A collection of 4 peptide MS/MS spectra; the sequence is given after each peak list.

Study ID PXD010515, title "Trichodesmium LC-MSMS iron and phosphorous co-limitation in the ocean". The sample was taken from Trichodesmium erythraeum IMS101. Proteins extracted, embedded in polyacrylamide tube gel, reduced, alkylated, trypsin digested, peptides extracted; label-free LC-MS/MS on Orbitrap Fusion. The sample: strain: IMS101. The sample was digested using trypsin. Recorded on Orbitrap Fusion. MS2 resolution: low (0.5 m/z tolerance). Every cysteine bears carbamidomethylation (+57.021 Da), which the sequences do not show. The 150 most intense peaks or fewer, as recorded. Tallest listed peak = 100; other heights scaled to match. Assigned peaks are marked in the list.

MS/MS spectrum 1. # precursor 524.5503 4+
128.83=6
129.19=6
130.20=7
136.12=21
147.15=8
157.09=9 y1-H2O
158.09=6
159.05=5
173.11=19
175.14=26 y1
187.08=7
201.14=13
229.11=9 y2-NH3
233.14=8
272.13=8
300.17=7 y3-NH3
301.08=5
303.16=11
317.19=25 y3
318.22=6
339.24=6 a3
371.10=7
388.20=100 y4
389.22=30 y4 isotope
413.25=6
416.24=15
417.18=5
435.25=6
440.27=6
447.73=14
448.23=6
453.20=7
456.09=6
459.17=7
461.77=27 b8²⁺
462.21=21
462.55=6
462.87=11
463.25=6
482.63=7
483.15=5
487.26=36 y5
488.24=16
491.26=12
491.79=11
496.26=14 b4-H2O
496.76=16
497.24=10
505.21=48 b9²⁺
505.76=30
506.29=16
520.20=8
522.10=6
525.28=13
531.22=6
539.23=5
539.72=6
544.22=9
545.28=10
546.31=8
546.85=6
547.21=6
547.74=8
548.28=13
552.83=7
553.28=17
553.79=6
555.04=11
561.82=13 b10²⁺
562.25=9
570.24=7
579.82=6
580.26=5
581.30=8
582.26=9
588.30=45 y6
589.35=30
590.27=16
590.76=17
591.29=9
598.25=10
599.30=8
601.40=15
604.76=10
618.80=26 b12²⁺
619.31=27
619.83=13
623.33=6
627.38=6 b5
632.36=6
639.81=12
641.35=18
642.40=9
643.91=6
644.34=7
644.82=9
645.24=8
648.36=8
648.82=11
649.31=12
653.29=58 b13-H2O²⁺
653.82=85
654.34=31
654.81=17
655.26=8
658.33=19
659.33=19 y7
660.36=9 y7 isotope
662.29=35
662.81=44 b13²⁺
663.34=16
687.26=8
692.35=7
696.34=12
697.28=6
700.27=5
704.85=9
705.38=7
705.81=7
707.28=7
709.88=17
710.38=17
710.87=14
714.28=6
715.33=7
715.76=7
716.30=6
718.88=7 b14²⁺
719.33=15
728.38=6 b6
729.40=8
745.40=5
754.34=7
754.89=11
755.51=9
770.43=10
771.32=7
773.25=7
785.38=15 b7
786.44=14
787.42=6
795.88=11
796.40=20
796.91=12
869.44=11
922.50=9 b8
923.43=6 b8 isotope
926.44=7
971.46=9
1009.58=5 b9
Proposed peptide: RPLFLTGHSLGGSIATVAAAR
Estimated probability: 99%
Lower-ranked matches: n/a
Share of listed intensity explained: 31%
Bonds covered: 14 of 20
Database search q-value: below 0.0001
Protein match: Lipase, class 3 (Tery_1685, Q114W8)
Organism: Trichodesmium erythraeum
Observed mass: 2094.172 Da

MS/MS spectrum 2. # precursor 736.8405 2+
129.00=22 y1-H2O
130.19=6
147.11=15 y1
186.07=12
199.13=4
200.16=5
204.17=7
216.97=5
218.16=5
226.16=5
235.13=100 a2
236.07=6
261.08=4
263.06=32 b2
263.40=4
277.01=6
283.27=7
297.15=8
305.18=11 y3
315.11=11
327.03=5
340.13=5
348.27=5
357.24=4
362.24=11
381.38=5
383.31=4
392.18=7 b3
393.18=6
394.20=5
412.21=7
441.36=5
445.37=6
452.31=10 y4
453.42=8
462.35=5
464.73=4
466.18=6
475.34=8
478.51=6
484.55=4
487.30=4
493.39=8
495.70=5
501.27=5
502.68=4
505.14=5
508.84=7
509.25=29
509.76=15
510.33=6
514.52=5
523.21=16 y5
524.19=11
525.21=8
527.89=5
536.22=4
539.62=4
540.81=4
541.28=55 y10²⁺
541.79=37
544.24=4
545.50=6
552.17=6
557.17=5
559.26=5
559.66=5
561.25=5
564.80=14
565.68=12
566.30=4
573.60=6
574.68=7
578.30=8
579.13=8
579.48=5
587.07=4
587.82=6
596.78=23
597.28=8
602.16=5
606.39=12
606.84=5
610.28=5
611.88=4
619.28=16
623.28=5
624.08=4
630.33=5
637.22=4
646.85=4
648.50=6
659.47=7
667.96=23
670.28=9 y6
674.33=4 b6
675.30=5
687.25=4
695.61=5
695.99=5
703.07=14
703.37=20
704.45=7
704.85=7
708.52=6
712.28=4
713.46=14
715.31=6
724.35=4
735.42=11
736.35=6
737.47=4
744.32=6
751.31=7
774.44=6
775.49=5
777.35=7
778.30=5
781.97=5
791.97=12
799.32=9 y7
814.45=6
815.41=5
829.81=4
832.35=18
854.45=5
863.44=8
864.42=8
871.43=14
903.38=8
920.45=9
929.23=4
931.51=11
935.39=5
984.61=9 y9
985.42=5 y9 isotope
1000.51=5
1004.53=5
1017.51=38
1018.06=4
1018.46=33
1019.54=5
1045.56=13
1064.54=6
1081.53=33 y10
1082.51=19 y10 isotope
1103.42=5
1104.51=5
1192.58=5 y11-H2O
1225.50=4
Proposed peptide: DFEPGKEM[+15.9949]AFSAK
Estimated probability: 99%
Lower-ranked matches: n/a
Share of listed intensity explained: 26%
Bonds covered: 9 of 12
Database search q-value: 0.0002
Protein match: Trigger factor (tig, Q118P4)
Organism: Trichodesmium erythraeum
Observed mass: 1471.666 Da

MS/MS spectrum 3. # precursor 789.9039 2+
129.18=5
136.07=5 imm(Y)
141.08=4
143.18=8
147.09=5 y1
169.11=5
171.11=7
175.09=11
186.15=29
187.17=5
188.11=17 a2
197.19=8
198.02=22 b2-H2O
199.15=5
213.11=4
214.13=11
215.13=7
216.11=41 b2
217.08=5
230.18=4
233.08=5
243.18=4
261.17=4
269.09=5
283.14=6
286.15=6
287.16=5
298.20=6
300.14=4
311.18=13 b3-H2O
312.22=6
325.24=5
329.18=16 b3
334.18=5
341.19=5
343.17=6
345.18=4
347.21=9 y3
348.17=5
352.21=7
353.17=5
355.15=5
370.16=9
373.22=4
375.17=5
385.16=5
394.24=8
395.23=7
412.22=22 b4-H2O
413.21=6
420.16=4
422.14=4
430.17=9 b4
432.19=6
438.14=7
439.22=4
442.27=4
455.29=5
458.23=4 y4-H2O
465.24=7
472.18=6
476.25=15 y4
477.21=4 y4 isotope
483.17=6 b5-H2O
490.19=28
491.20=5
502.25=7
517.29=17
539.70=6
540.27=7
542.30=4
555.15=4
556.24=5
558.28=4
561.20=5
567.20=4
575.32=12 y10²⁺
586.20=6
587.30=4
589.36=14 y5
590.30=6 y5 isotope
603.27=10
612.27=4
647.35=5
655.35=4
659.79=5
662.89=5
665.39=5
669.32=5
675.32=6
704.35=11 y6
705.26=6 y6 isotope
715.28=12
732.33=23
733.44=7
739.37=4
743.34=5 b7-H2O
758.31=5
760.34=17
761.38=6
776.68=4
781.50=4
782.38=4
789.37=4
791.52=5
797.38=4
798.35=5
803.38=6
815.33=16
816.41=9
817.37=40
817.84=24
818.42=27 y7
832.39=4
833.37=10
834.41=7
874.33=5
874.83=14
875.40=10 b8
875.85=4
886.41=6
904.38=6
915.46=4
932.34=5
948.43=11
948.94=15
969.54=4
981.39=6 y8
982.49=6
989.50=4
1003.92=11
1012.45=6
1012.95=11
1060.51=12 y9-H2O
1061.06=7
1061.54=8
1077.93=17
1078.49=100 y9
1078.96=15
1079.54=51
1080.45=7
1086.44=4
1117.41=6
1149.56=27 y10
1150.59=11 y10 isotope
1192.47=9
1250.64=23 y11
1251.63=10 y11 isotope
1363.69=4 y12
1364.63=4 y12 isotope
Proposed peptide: NTLTAPYNDLETVK
Estimated probability: 99%
Lower-ranked matches: n/a
Share of listed intensity explained: 34%
Bonds covered: 11 of 13
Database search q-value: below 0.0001
Protein match: Glutamate-1-semialdehyde 2,1-aminomutase (hemL, Q110Z9)
Organism: Trichodesmium erythraeum
Observed mass: 1577.793 Da

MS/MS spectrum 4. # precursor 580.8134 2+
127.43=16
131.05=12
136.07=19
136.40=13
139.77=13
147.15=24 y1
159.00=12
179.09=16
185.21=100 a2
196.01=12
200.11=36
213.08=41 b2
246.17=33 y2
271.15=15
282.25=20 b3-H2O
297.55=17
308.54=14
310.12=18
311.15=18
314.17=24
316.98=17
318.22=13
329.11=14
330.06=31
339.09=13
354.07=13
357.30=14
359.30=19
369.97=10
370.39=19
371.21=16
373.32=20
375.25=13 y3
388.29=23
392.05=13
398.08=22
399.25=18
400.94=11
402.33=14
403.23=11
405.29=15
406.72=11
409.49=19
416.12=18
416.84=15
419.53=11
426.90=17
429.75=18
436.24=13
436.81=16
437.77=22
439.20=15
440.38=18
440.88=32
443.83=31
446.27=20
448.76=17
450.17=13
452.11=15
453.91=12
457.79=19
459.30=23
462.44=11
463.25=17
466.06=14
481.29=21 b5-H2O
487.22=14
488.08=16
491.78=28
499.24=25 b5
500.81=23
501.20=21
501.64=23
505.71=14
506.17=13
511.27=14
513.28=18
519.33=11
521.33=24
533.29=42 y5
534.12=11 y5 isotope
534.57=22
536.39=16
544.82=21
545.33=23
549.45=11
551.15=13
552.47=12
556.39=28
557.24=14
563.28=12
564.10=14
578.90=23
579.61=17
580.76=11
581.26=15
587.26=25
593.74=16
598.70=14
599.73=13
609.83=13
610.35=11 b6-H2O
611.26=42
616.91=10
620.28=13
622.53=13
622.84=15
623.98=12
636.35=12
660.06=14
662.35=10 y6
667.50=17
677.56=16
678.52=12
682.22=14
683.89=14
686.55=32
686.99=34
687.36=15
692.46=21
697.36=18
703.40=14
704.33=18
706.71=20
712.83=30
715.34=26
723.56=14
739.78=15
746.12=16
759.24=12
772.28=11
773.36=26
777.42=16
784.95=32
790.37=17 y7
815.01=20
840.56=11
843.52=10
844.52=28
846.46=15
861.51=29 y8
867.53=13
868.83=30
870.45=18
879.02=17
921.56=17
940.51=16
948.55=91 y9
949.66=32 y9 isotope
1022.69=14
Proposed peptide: VISAQEASEVK
Estimated probability: 95%
Lower-ranked matches: n/a
Share of listed intensity explained: 18%
Bonds covered: 8 of 10
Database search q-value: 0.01
Protein match: Sulfite reductase [ferredoxin] (Tery_3544, Q10YP3)
Organism: Trichodesmium erythraeum
Observed mass: 1159.612 Da